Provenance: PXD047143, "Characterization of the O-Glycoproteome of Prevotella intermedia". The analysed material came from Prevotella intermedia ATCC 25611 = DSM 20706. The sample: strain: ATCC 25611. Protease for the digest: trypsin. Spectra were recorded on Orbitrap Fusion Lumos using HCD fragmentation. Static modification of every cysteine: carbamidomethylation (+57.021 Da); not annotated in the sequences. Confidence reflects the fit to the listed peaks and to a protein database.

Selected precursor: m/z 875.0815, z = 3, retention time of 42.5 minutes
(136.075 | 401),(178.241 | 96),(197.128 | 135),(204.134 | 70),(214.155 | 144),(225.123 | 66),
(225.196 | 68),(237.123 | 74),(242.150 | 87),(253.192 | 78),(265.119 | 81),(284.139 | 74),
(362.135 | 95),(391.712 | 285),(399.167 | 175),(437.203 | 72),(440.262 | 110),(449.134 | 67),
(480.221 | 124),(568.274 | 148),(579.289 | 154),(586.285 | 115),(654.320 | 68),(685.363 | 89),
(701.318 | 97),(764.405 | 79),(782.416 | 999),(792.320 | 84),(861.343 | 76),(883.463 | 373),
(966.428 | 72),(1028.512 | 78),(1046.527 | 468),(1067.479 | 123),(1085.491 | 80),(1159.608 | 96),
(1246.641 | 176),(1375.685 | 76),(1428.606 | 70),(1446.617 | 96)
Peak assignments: y8+ = 782.416, y10+ = 1046.527, imm. Y = 136.075, y9+ = 883.463, y8++ = 391.712, y12+ = 1246.641, int. PWD = 399.167, int. PGSTHV = 579.289, b5-H2O+ = 568.274, a2+ = 214.155, int. PGSTH = 480.221, b9-H2O+ = 1067.479, b5+ = 586.285, y4+ = 440.262, b12-H2O+ = 1446.617, y11+ = 1159.608, y7+ = 685.363, b2+ = 242.150, int. PWDTYE = 792.320, int. TY = 265.119, b9+ = 1085.491, y8-H2O+ = 764.405, y10-H2O+ = 1028.512, y13+ = 1375.685, int. TY-CO = 237.123, int. PW = 284.139, b8-H2O+ = 966.428, y2+ = 204.134, b2-NH3+ = 225.123
Top candidate: QLETNPWDTYESIYTPGSTHVGK
Conf.: near certain, 99%
Close rivals: none in contention
Modified residues: none
Formula: C117H171N29O40
Monoisotopic mass: 2622.2238 Da
Explained intensity: 84%
Cleavages seen: 12 of 22
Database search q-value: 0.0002
Order not shown by the fragments: Q1-L2, E3-N5, P6-T9, G17-T19, H20-V21, G22-K23